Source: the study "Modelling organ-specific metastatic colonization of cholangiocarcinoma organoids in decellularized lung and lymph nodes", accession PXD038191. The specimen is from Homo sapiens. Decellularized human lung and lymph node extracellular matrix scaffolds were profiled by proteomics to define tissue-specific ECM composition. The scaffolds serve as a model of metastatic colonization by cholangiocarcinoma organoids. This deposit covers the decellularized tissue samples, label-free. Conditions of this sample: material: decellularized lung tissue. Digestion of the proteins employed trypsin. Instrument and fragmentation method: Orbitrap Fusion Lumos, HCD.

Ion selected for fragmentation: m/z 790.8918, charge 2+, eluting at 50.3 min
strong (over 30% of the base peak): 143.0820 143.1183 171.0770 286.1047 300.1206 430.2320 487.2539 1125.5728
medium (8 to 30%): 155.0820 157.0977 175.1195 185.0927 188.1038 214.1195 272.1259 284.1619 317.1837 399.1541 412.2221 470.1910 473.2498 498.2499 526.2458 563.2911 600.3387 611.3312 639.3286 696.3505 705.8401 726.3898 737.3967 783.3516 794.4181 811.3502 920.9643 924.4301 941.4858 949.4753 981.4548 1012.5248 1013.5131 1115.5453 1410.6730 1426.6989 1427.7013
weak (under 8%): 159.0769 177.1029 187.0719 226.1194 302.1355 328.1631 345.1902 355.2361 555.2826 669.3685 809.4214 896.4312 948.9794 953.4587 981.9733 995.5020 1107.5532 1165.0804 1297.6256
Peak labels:
m/z 143.0820: P(ox)G-CO internal
m/z 143.1183: a(2)
m/z 157.0977: P(ox)A-CO internal
m/z 171.0770: P(ox)G internal
m/z 185.0927: P(ox)A internal
m/z 284.1619: b(3)
m/z 286.1047: P(ox)GD internal
m/z 300.1206: DP(ox)A internal
m/z 317.1837: y(3)
m/z 399.1541: P(ox)GDP(ox) internal
m/z 412.2221: y(4)-H2O
m/z 430.2320: y(4)
m/z 470.1910: P(ox)GDP(ox)A internal
m/z 487.2539: y(5)
m/z 498.2499: y(10)-NH3++
m/z 526.2458: P(ox)AFGH internal
m/z 563.2911: y(11)++
m/z 600.3387: y(6)
m/z 639.3286: P(ox)AFGHL internal
m/z 705.8401: y(14)++
m/z 737.3967: y(7)
m/z 794.4181: y(8)
m/z 941.4858: y(9)
m/z 953.4587: a(10)
m/z 981.4548: b(10)
m/z 995.5020: y(10)-NH3
m/z 1012.5248: y(10)
m/z 1125.5728: y(11)
m/z 1297.6256: y(13)
m/z 1410.6730: y(14)
Leading candidate: GIP(ox)GDP(ox)AFGHLGP(ox)P(ox)GK
Estimated confidence: 0.75
Other contenders: none